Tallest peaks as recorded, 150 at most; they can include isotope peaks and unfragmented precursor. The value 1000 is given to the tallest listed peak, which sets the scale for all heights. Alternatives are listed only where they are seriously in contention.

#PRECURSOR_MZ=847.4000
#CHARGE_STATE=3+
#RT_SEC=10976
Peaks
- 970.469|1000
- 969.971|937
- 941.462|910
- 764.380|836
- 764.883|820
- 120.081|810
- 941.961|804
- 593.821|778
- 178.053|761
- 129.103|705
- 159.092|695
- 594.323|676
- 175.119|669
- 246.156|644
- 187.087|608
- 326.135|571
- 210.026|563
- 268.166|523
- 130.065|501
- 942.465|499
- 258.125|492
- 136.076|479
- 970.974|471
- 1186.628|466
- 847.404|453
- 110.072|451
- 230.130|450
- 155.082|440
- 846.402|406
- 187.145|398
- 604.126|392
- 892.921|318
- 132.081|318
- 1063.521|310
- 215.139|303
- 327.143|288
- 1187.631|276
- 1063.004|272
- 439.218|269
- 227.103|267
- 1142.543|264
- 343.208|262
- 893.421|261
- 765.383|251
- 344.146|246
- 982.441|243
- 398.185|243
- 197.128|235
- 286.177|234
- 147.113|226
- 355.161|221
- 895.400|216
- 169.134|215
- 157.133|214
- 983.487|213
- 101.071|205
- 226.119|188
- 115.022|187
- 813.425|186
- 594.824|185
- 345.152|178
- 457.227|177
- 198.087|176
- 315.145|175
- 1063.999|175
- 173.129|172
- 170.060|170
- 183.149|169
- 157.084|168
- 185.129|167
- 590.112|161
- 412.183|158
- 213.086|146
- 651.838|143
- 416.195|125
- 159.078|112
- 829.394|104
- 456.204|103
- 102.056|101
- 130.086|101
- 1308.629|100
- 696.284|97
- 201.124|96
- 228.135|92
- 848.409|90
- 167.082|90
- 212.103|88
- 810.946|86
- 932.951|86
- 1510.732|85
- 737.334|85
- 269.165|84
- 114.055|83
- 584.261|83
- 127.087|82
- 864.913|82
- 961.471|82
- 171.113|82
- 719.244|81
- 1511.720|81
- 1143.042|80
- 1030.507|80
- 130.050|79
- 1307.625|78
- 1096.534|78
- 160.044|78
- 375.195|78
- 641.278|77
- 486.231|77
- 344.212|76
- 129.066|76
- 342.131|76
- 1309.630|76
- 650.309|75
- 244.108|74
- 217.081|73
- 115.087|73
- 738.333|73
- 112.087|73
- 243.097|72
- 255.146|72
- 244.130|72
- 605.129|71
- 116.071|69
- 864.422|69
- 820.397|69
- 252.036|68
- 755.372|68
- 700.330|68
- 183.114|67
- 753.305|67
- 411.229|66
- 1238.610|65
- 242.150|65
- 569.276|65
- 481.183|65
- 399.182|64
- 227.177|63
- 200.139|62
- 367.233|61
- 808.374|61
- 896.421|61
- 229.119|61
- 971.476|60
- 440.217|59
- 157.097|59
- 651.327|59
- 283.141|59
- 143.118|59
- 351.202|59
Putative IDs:
* AWGTWGPGAEPEDWGILGREEAR	0.99
Theoretical neutral mass: 2539.1880 Da
Bond coverage: 13 of 22
Organism: Homo sapiens
Observed mass: 2539.178 Da
Order taken from the database: A1-W2, A9-E10, P11-E12, W14-E20
Marked peaks: immonium E (102.056), immonium R-NH3 (112.087), immonium W (159.092), y1+ (175.119), int GPG (212.103), int PGA (226.119), a2+ (230.130), y4-NH3++ (244.108), y2+ (246.156), b2+ (258.125), int GPGA (283.141), b3+ (315.145), int PED (342.131), int PGAE (355.161), y3+ (375.195), b4-H2O+ (398.185), b4+ (416.195), y4-H2O+ (486.231), b5-H2O+ (584.261), y10++ (593.821), y10++ M+1 (594.323), y10++ M+2 (594.824), b6-H2O+ (641.278), y11++ (651.327), y6-NH3+ (700.330), y13-H2O++ (755.372), y13++ (764.380), y13++ M+1 (764.883), y13++ M+2 (765.383), y7-NH3+ (813.425), y14-NH3++ (820.397), p+++ (847.404), y15++ (864.422), y16++ (892.921), y16++ M+1 (893.421), y17-NH3++ (932.951), y17++ (941.462), y17++ M+1 (941.961), y17++ M+2 (942.465), y18-NH3++ (961.471), y18++ (969.971), y18++ M+1 (970.469), y18++ M+2 (970.974), y18++ M+3 (971.476), y19++ (1063.004), y10+ (1186.628), y10+ M+1 (1187.631), y13-NH3+ (1510.732)

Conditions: The sample was sourced from Homo sapiens. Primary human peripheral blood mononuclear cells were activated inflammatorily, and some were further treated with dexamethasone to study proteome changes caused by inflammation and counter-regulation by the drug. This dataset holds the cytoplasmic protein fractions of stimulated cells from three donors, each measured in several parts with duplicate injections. Recorded for this sample: material: peripheral blood mononuclear cells; treatment: inflammatory stimulation; extract: cytoplasmic protein fraction; method: Q Exactive, shotgun LC-MS/MS. The peptides result from digestion with trypsin. Fragmentation = HCD.